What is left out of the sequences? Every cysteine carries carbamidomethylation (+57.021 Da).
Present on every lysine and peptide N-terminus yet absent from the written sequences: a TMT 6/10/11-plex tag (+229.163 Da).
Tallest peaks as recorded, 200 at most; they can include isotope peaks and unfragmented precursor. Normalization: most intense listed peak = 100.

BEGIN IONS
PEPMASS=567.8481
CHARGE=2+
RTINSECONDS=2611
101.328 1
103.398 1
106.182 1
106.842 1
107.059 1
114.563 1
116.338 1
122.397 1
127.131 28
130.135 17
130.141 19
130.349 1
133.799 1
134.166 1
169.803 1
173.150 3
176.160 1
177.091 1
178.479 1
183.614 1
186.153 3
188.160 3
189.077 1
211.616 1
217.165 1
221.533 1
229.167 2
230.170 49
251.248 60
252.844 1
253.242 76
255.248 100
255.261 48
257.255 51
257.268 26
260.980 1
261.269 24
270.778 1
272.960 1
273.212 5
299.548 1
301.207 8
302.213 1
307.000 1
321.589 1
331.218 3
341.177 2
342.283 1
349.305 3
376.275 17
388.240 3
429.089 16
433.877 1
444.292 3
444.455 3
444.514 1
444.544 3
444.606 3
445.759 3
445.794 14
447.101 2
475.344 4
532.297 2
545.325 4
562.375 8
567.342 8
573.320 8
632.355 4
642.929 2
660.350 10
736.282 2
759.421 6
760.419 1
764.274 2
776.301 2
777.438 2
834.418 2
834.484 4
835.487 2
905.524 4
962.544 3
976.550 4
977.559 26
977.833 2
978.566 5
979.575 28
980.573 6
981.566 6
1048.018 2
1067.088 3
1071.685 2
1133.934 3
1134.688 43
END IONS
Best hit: ASGQSVK (high)
Molecular formula: C43[13C]8H89N11[15N]2O15
Theoretical neutral mass: 1133.6810 Da
Mass error: +0.6 ppm
Share of listed intensity explained: 28%
Backbone bonds with an ion: 5 of 6
Protein's organism: Cyprinodon variegatus
Interpreted peaks: 376.275 is y1 +K, 475.344 is y2 +V, 562.375 is y3 +S, 834.484 is y6 +SGQ, 301.207 is b1 +A, 388.240 is b2 +S, 573.320 is b4 +GQ, 660.350 is b5 +S, 759.421 is b6 +V, 273.212 is a1, 545.325 is a4, 632.355 is a5, 1134.688 is prec, 230.170 is cleaved tag, 127.131 is reporter, 130.135 is reporter, 130.141 is reporter, 302.213 is b1 isotope, 760.419 is b6 isotope, 835.487 is y6 isotope

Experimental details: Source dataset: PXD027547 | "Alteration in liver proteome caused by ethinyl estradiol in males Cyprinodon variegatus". Sample: Cyprinodon variegatus. The sample: run type: fraction series; material: liver; sex: male; TMT mix: 5 ethinyl estradiol 100 ng/L pools and 5 solvent control (DMSO) pools; time: 7 days exposure. Enzymatic digestion was performed using trypsin. Recorded on LTQ Orbitrap Elite.